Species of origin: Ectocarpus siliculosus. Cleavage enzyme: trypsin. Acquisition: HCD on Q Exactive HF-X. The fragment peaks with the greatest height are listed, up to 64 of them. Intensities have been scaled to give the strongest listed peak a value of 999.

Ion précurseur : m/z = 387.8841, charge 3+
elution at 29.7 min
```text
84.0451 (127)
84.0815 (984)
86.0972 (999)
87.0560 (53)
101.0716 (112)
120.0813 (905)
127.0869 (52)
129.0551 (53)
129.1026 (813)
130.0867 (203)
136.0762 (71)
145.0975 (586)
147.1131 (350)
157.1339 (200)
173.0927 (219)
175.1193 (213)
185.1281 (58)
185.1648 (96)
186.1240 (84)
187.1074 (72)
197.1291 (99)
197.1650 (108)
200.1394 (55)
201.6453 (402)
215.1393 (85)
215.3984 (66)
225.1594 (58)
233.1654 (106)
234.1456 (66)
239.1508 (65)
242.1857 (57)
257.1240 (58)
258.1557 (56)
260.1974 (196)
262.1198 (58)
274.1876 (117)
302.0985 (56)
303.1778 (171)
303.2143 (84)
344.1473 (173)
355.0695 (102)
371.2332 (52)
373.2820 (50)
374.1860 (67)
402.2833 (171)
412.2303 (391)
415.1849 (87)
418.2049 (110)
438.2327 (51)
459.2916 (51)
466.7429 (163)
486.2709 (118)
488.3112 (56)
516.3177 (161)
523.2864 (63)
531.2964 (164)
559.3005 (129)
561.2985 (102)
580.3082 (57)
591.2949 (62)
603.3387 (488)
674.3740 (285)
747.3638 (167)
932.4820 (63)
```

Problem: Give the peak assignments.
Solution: imm Q-NH3 84.0451, imm K-NH3 84.0815, imm L/I 86.0972, imm Q 101.0716, imm F 120.0813, y1-H2O 129.1026, y1-NH3 130.0867, y1 147.1131, y2-H2O 242.1857, int GAQ 257.1240, b2 258.1557, y2 260.1974, y3-NH3 371.2332, b4 412.2303, y4 459.2916, y5 516.3177, b5 559.3005, y6 603.3387

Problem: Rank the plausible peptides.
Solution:
- RTPGFSGAQLK: 99%

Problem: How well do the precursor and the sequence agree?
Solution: Using the theoretical m/z of 387.8840, one obtains an error of +0.2 ppm.

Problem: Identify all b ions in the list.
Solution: b2, b4 and b5.

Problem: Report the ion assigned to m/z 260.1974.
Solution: m/z 260.1974: y2, the last 2 residues (LK), charge 1+.

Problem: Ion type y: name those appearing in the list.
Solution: y1, y2, y4, y5 and y6.